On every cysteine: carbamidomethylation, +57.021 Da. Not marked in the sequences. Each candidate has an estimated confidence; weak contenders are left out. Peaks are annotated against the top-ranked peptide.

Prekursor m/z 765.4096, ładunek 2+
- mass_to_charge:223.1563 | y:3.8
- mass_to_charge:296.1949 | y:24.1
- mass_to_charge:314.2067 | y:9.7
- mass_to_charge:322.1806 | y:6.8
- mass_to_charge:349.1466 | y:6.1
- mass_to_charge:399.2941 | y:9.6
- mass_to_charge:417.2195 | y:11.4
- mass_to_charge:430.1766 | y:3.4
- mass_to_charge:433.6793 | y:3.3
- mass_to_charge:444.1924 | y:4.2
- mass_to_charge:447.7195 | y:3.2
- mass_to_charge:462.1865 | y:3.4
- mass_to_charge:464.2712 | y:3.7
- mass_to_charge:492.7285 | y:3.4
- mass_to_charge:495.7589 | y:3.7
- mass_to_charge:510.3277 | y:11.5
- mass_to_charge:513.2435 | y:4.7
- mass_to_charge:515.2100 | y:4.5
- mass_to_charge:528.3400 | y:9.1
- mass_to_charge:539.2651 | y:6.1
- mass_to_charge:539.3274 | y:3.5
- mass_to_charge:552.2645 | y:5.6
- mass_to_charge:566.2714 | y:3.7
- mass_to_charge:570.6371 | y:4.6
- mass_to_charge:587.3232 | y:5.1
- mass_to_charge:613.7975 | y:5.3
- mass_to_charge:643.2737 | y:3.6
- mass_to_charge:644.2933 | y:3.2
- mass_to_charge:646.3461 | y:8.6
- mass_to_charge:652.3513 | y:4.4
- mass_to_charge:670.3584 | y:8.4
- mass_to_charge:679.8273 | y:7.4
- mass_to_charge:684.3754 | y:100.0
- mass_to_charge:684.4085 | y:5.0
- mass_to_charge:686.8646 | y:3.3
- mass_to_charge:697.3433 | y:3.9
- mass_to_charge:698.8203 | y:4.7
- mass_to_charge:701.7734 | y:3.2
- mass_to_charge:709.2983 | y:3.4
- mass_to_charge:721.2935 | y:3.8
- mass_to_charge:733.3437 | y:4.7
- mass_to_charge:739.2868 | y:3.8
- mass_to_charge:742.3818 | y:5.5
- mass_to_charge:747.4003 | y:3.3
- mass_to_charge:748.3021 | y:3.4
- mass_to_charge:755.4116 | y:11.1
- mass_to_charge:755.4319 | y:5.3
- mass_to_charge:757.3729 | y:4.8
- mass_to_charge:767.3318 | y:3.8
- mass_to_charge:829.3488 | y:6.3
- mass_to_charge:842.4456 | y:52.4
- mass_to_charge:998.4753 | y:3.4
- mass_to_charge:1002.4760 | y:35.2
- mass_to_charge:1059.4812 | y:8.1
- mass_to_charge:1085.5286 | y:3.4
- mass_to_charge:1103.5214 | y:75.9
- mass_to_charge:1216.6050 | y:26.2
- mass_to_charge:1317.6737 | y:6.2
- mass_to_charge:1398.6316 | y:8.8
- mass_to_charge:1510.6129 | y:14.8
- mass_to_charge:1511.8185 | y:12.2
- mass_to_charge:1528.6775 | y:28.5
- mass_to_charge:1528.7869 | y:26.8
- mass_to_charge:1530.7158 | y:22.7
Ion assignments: y4 at 417.22; y6 at 587.32; y7 at 684.38; y8 at 755.41; y9 at 842.45; y10 at 1002.48; y11 at 1103.52; y11++ at 552.26; y12 at 1216.61; b3 at 314.21; b5 at 528.34; b3-H2O at 296.19; b5-H2O at 510.33; b6-H2O at 670.36
Proposed sequence: ITVITCSAPAVANGR
Conf.: almost certain
Molecular formula: C64H112N20O21S
Calculated monoisotopic mass: 1528.8032 Da
Precursor mass error: +1.0 ppm
Bonds covered: 8 of 14
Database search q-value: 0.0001
Order not shown by the fragments: I1-V3, A10-V11, A12-R15

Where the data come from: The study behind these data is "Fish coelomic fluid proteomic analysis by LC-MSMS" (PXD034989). Proteins were proteolysed with trypsin. Instrument for these spectra: timsTOF Pro.